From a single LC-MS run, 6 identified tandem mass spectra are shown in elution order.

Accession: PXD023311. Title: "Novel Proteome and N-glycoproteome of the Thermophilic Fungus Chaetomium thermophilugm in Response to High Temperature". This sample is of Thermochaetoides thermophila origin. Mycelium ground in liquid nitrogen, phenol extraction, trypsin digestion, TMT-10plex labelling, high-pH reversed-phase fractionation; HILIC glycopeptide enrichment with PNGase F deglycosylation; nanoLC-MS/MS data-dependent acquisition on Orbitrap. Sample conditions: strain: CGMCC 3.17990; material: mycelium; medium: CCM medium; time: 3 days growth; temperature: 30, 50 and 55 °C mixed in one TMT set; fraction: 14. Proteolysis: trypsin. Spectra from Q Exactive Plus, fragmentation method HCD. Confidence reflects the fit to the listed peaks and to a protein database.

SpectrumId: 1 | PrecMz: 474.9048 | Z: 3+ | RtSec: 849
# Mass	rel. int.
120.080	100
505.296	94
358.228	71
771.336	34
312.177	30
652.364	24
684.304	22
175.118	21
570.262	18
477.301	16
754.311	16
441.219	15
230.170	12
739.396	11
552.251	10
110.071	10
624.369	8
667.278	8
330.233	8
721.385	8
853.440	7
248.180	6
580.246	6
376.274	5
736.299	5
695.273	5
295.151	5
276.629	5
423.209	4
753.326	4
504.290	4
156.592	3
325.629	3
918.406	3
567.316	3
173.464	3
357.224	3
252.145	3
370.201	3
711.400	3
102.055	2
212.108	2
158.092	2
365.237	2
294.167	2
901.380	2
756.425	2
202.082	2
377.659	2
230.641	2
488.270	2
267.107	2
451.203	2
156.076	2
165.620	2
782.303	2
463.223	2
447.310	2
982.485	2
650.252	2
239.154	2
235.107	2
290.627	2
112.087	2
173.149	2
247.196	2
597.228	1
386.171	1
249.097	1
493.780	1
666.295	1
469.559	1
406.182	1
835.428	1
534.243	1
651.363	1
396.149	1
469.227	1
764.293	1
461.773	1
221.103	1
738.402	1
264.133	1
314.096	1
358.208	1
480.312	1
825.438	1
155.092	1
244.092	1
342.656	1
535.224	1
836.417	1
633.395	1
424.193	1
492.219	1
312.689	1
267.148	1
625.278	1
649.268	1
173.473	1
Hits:
1. (tmt)-QFFSNEEHR (prob. 99%)
Theoretical neutral mass: 1421.6891 Da; Observed mass: 1421.693 Da; Order not fixed by the main ion series: none
Peak assignments: 175.118 = y1 | 312.177 = y2 | 156.592 = y2++ | 441.219 = y3 | 570.262 = y4 | 684.304 = y5 | 342.656 = y5++ | 771.336 = y6 | 386.171 = y6++ | 918.406 = y7 | 358.228 = b1 | 505.296 = b2 | 652.364 = b3 | 739.396 = b4 | 853.440 = b5 | 982.485 = b6 | 158.092 = y1-NH3 | 294.167 = y2-H2O | 295.151 = y2-NH3 | 423.209 = y3-H2O | 424.193 = y3-NH3 | 212.108 = y3-H2O++ | 552.251 = y4-H2O | 276.629 = y4-H2O++ | 666.295 = y5-H2O | 667.278 = y5-NH3 | 753.326 = y6-H2O | 754.311 = y6-NH3 | 377.659 = y6-NH3++ | 901.380 = y7-NH3 | 488.270 = b2-NH3 | 721.385 = b4-H2O | 835.428 = b5-H2O | 836.417 = b5-NH3 | 330.233 = a1 | 477.301 = a2 | 624.369 = a3 | 711.400 = a4 | 469.227 = parent-NH3+++ | 202.082 = SN internal | 235.107 = FS internal | 244.092 = NE internal | 249.097 = EH-H2O internal | 267.107 = EH internal | 396.149 = EEH internal | 102.055 = immonium E | 110.071 = immonium H | 112.087 = immonium R-NH3 | 120.080 = immonium F | 230.170 = intact tag | 469.559 = parent-NH3+++ 13C

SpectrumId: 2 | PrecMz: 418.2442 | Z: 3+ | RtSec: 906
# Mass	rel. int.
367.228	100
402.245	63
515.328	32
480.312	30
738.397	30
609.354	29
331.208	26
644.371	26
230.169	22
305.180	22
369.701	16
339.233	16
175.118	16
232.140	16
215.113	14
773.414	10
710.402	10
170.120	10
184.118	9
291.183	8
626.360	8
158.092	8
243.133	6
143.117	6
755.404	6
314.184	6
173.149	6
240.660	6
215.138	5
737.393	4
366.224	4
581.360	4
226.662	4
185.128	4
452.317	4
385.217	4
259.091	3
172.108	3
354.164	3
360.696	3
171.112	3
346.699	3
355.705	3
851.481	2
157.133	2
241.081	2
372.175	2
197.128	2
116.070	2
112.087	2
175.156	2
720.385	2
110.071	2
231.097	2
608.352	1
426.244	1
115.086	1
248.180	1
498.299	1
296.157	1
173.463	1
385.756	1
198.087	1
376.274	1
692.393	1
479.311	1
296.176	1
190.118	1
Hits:
1. (tmt)-HLEELAVGR (prob. 99%)
Theoretical neutral mass: 1251.7138 Da; Observed mass: 1251.711 Da; Order not fixed by the main ion series: none
Peak assignments: 175.118 = y1 | 232.140 = y2 | 331.208 = y3 | 402.245 = y4 | 515.328 = y5 | 644.371 = y6 | 773.414 = y7 | 367.228 = b1 | 184.118 = b1++ | 480.312 = b2 | 240.660 = b2++ | 609.354 = b3 | 305.180 = b3++ | 738.397 = b4 | 369.701 = b4++ | 851.481 = b5 | 426.244 = b5++ | 158.092 = y1-NH3 | 215.113 = y2-NH3 | 314.184 = y3-NH3 | 385.217 = y4-NH3 | 498.299 = y5-NH3 | 626.360 = y6-H2O | 755.404 = y7-H2O | 296.176 = b3-H2O++ | 720.385 = b4-H2O | 360.696 = b4-H2O++ | 339.233 = a1 | 452.317 = a2 | 581.360 = a3 | 710.402 = a4 | 143.117 = AV-CO internal | 157.133 = LA-CO internal | 171.112 = AV internal | 185.128 = LA internal | 215.138 = LE-CO internal | 231.097 = EE-CO internal | 241.081 = EE-H2O internal | 243.133 = LE internal | 259.091 = EE internal | 354.164 = LEE-H2O internal | 372.175 = LEE internal | 110.071 = immonium H | 112.087 = immonium R-NH3 | 230.169 = intact tag

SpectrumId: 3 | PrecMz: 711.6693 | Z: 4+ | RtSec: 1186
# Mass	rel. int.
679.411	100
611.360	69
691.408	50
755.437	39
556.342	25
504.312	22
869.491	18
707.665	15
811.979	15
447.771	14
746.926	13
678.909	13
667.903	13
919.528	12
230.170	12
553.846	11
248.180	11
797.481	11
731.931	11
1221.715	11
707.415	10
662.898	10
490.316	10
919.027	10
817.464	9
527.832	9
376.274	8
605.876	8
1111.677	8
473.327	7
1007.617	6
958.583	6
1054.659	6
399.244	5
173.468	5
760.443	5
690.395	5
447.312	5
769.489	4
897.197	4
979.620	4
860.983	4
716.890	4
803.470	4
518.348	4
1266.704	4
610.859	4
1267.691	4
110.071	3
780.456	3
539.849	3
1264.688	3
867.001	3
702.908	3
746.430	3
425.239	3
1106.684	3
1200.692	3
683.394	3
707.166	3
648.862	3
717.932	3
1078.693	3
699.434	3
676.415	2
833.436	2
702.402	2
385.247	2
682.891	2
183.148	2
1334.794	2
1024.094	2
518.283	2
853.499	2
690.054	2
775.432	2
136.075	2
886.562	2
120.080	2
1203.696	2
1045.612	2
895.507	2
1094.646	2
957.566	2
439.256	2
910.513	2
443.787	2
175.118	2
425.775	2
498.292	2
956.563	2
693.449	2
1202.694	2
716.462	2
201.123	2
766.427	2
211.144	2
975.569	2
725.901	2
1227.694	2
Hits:
1. (tmt)-RPSVGAPIVDIQGNVGPAGISRPK(tmt) (prob. 99%)
Theoretical neutral mass: 2842.6547 Da; Observed mass: 2842.648 Da; Order not fixed by the main ion series: R1-A6, P17-A18, G19-I20, S21-R22
Peak assignments: 376.274 = y1 | 473.327 = y2 | 716.462 = y4 | 886.562 = y6 | 443.787 = y6++ | 1054.659 = y8 | 527.832 = y8++ | 1111.677 = y9 | 556.342 = y9++ | 605.876 = y10++ | 662.898 = y11++ | 691.408 = y12++ | 755.437 = y13++ | 811.979 = y14++ | 869.491 = y15++ | 919.027 = y16++ | 975.569 = y17++ | 1024.094 = y18++ | 797.481 = b6 | 399.244 = b6++ | 447.771 = b7++ | 1007.617 = b8 | 504.312 = b8++ | 1106.684 = b9 | 553.846 = b9++ | 1221.715 = b10 | 611.360 = b10++ | 1334.794 = b11 | 667.903 = b11++ | 731.931 = b12++ | 760.443 = b13++ | 817.464 = b14++ | 867.001 = b15++ | 895.507 = b16++ | 699.434 = y4-NH3 | 1094.646 = y9-NH3 | 682.891 = y12-NH3++ | 746.430 = y13-H2O++ | 746.926 = y13-NH3++ | 803.470 = y14-NH3++ | 860.983 = y15-NH3++ | 910.513 = y16-NH3++ | 780.456 = b6-NH3 | 439.256 = b7-NH3++ | 1203.696 = b10-H2O | 769.489 = a6 | 979.620 = a8 | 1078.693 = a9 | 707.166 = parent-H2O++++ | 707.415 = parent-NH3++++ | 183.148 = PI-CO internal | 201.123 = IS internal | 211.144 = PI internal | 425.239 = PIVD internal | 230.170 = intact tag | 683.394 = y12-NH3++ 13C | 707.665 = parent-NH3++++ 13C | 919.528 = y16++ 13C

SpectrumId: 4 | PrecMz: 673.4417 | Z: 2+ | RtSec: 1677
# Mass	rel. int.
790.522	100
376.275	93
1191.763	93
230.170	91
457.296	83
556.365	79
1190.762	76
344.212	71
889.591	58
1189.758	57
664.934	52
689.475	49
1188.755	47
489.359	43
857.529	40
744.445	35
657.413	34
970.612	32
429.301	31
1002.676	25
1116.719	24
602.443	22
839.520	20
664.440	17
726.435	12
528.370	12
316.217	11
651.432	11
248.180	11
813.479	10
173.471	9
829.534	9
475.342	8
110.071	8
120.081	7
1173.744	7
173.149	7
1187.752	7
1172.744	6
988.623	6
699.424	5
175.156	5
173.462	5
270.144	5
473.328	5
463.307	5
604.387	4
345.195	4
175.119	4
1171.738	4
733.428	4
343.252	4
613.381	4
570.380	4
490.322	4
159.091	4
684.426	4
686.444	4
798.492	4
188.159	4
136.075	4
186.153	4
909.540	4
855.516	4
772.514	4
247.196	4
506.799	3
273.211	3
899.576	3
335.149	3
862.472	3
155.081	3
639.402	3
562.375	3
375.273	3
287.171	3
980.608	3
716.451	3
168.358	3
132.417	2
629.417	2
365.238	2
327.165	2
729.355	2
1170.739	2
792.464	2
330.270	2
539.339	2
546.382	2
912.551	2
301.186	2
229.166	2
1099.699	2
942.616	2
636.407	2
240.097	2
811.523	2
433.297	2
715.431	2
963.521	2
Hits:
1. (tmt)-NLVTSLIK(tmt) (prob. 99%)
Theoretical neutral mass: 1344.8746 Da; Observed mass: 1344.869 Da; Order not fixed by the main ion series: none
Peak assignments: 376.275 = y1 | 489.359 = y2 | 602.443 = y3 | 689.475 = y4 | 790.522 = y5 | 889.591 = y6 | 1002.676 = y7 | 344.212 = b1 | 457.296 = b2 | 556.365 = b3 | 657.413 = b4 | 744.445 = b5 | 857.529 = b6 | 970.612 = b7 | 772.514 = y5-H2O | 539.339 = b3-NH3 | 639.402 = b4-H2O | 726.435 = b5-H2O | 839.520 = b6-H2O | 316.217 = a1 | 429.301 = a2 | 528.370 = a3 | 629.417 = a4 | 716.451 = a5 | 829.534 = a6 | 942.616 = a7 | 664.440 = parent-H2O++ | 664.934 = parent-NH3++ | 230.170 = intact tag

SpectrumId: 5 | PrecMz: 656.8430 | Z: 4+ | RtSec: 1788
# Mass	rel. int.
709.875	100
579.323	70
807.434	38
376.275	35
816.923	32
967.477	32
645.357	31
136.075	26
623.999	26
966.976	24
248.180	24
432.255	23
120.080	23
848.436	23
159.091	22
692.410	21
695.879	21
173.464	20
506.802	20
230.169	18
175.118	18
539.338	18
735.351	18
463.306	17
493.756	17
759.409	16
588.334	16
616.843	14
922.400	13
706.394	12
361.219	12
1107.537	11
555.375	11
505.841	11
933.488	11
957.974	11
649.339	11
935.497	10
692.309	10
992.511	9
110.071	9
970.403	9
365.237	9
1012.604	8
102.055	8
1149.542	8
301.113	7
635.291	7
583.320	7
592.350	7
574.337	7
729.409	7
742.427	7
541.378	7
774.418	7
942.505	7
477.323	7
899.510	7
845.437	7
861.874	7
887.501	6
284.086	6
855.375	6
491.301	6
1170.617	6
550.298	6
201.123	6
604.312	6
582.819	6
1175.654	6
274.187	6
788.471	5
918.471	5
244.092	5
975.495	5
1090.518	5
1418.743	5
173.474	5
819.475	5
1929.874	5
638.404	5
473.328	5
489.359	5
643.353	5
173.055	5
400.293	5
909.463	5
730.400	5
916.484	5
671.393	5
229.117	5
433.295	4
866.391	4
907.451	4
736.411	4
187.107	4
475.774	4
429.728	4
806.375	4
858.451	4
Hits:
1. (tmt)-LRDDGILYGGEVDGQDIFASVR (prob. 99%)
Theoretical neutral mass: 2623.3445 Da; Observed mass: 2623.343 Da; Order not fixed by the main ion series: L1-D4, G5-I6
Peak assignments: 175.118 = y1 | 274.187 = y2 | 361.219 = y3 | 432.255 = y4 | 579.323 = y5 | 692.410 = y6 | 807.434 = y7 | 935.497 = y8 | 992.511 = y9 | 1107.537 = y10 | 729.409 = b4 | 899.510 = b6 | 1012.604 = b7 | 506.802 = b7++ | 1175.654 = b8 | 588.334 = b8++ | 616.843 = b9++ | 645.357 = b10++ | 1418.743 = b11 | 709.875 = b11++ | 759.409 = b12++ | 816.923 = b13++ | 845.437 = b14++ | 909.463 = b15++ | 966.976 = b16++ | 918.471 = y8-NH3 | 975.495 = y9-NH3 | 1090.518 = y10-NH3 | 957.974 = b16-H2O++ | 173.055 = DG internal | 187.107 = SV internal | 201.123 = EV-CO internal | 229.117 = EV internal | 244.092 = QD internal | 301.113 = DGQ internal | 102.055 = immonium E | 120.080 = immonium F | 136.075 = immonium Y | 230.169 = intact tag | 967.477 = b16++ 13C
Further peaks fit a co-eluting peptide: (tmt)-DGTTMLWDLNESK(tmt) [z=3] - 376.275 = y1 | 463.306 = y2 | 592.350 = y3 | 604.312 = b4 | 706.394 = y4 | 735.351 = b5 | 819.475 = y5 | 848.436 = b6 | 1149.542 = b8

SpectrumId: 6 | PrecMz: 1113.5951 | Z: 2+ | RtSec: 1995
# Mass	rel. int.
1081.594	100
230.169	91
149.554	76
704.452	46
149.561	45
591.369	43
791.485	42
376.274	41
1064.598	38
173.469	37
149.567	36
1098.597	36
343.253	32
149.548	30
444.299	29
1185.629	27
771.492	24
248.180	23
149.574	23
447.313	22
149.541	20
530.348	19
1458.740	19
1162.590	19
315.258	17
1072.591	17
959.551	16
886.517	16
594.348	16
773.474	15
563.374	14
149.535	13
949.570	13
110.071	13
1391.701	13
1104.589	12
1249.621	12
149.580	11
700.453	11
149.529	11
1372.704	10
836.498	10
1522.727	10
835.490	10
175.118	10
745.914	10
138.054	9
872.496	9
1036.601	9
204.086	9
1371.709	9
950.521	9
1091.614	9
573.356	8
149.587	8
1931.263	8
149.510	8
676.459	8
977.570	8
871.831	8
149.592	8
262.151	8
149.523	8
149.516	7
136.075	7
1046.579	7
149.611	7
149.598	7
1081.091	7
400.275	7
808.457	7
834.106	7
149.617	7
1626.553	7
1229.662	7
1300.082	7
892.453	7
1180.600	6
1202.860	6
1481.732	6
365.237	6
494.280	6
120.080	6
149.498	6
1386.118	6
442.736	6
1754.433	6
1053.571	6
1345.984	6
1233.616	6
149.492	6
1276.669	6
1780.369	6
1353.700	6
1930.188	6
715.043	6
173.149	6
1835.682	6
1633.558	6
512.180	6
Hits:
1. (tmt)-ITFLSWSPDDAGIM(ox)AK(tmt) (prob. 99%)
Theoretical neutral mass: 2225.1808 Da; Observed mass: 2225.176 Da; Order not fixed by the main ion series: P8-D9, A11-I13
Peak assignments: 376.274 = y1 | 447.313 = y2 | 594.348 = y3 | 835.490 = y6 | 950.521 = y7 | 1162.590 = y9 | 1249.621 = y10 | 1522.727 = y12 | 343.253 = b1 | 444.299 = b2 | 591.369 = b3 | 704.452 = b4 | 791.485 = b5 | 977.570 = b6 | 1064.598 = b7 | 1276.669 = b9 | 1391.701 = b10 | 530.348 = y3-CH4SO | 700.453 = y5-CH4SO | 771.492 = y6-CH4SO | 886.517 = y7-CH4SO | 1098.597 = y9-CH4SO | 1185.629 = y10-CH4SO | 1371.709 = y11-CH4SO | 1458.740 = y12-CH4SO | 573.356 = b3-H2O | 773.474 = b5-H2O | 959.551 = b6-H2O | 1046.579 = b7-H2O | 315.258 = a1 | 563.374 = a3 | 676.459 = a4 | 949.570 = a6 | 1036.601 = a7 | 1081.594 = parent-CH4SO++ | 1104.589 = parent-H2O++ | 120.080 = immonium F | 230.169 = intact tag | 836.498 = y6 13C | 1372.704 = y11-CH4SO 13C